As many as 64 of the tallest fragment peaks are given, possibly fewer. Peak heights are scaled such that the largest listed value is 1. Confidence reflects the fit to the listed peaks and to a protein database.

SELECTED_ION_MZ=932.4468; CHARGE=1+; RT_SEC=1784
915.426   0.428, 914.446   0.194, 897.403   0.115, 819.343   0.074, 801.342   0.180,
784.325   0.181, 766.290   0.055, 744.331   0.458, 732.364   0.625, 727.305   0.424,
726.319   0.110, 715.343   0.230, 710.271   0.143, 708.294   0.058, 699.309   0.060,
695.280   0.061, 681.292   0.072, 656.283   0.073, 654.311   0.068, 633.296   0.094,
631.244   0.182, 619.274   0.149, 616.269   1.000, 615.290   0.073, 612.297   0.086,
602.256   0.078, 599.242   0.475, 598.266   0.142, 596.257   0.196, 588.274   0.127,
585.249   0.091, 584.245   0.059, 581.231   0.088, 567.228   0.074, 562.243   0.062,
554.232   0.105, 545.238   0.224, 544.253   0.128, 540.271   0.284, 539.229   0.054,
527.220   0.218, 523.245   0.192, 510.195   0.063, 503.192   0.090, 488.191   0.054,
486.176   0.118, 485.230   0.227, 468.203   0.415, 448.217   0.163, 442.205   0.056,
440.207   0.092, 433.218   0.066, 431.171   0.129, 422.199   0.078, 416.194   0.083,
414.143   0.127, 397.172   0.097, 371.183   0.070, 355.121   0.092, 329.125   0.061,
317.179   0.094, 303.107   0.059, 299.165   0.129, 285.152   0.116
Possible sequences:
1. AELGNMQGL - 99%
PTMs: none
Calculated mass: 931.4433 Da
Precursor mass error: -4.1 ppm
Explained intensity: 63%
Ions assigned: {"int(LGN)": 285.152, "y3-H2O": 299.165, "int(GNM)": 303.107, "y3": 317.179, "b4": 371.183, "int(LGNM)": 416.194, "int(GNMQ)": 431.171, "y4": 448.217, "b5-NH3": 468.203, "b5": 485.230, "y5-NH3": 545.238, "a6": 588.274, "b6-H2O": 598.266, "b6-NH3": 599.242, "y6-NH3": 602.256, "b6": 616.269, "y6": 619.274, "y7-NH3": 715.343, "b7-H2O": 726.319, "b7-NH3": 727.305, "y7": 732.364, "b7": 744.331, "b8-NH3": 784.325, "b8": 801.342, "precursor-H2O": 914.446, "precursor-NH3": 915.426}

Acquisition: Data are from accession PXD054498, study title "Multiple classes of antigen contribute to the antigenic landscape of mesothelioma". The analysed material came from Homo sapiens. The sample: material: pleural effusion cells; clinical group: epithelioid malignant pleural mesothelioma; extract: HLA class I peptides (W6/32 immunoprecipitation). These peptides were analyzed without prior protease digestion. Acquisition instrument: Bruker Daltonics timsTOF series.